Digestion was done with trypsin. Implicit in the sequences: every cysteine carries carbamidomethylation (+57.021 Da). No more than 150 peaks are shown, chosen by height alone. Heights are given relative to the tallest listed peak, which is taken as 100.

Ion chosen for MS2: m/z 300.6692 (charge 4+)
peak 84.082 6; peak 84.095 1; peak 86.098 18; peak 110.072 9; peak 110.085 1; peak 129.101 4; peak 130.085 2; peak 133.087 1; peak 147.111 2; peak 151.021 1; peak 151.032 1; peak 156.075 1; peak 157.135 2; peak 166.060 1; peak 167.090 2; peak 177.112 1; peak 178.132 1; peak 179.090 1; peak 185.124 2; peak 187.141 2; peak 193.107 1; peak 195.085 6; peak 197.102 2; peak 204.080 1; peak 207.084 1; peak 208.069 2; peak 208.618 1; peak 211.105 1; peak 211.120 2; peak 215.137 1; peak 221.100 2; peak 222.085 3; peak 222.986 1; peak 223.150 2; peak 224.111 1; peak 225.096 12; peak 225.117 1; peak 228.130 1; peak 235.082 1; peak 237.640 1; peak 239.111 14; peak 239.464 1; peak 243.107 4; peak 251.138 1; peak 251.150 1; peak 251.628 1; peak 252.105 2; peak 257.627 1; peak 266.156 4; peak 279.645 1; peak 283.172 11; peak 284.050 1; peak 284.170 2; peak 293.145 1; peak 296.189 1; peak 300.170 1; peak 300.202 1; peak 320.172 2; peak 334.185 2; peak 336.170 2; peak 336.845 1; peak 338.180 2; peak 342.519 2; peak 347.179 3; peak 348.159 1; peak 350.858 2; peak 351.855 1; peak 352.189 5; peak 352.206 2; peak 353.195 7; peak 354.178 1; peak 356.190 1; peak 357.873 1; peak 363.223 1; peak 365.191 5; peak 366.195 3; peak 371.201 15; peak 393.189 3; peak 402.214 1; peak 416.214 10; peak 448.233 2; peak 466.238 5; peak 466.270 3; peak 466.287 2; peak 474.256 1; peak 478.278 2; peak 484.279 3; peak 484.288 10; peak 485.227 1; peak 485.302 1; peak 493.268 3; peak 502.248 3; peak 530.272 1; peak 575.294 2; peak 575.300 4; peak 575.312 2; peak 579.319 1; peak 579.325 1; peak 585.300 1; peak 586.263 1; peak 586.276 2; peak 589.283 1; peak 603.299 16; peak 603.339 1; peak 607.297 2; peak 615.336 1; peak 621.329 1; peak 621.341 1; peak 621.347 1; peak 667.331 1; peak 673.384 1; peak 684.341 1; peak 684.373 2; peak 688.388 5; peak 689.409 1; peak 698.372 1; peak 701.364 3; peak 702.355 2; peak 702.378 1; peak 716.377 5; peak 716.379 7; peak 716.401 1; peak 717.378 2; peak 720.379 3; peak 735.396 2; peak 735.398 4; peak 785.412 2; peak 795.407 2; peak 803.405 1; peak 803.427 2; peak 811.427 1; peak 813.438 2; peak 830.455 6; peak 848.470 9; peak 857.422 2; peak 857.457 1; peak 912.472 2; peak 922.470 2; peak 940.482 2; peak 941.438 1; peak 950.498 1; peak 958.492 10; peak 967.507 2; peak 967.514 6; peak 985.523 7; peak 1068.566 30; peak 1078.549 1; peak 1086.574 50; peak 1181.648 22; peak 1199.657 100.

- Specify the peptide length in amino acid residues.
  It has 10 residues.

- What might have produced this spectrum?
  LTHINHISHK [0.99]

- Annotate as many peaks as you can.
  147.111 -> y1 +K; 284.170 -> y2 +H; 371.201 -> y3 +S; 484.288 -> y4 +I; 621.347 -> y5 +H; 735.396 -> y6 +N; 848.470 -> y7 +I; 985.523 -> y8 +H; 493.268 -> y8^2+; 1086.574 -> y9 +T; 215.137 -> b2 +LT; 352.189 -> b3 +H; 579.325 -> b5 +IN; 716.379 -> b6 +H; 239.464 -> b6^3+; 351.855 -> b9^3+ +ISH; 129.101 -> y1-H2O; 130.085 -> y1-NH3; 353.195 -> y3-H2O; 354.178 -> y3-NH3; 466.270 -> y4-H2O; 603.339 -> y5-H2O; 830.455 -> y7-H2O; 967.514 -> y8-H2O; 1068.566 -> y9-H2O; 334.185 -> b3-H2O; 698.372 -> b6-H2O; 187.141 -> a2; 688.388 -> a6; 1199.657 -> precursor; 320.172 -> internal HIS-H2O; 338.180 -> internal HIS; 365.191 -> internal HIN; 466.238 -> internal THIN; 478.278 -> internal INHI; 502.248 -> internal HINH; 86.098 -> Imm-L/I; 110.072 -> Imm-H; 717.378 -> b6 isotope

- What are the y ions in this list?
  y1, y2, y3, y4, y5, y6, y7, y8 and y9.

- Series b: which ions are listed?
  b2, b3, b5, b6 and b9.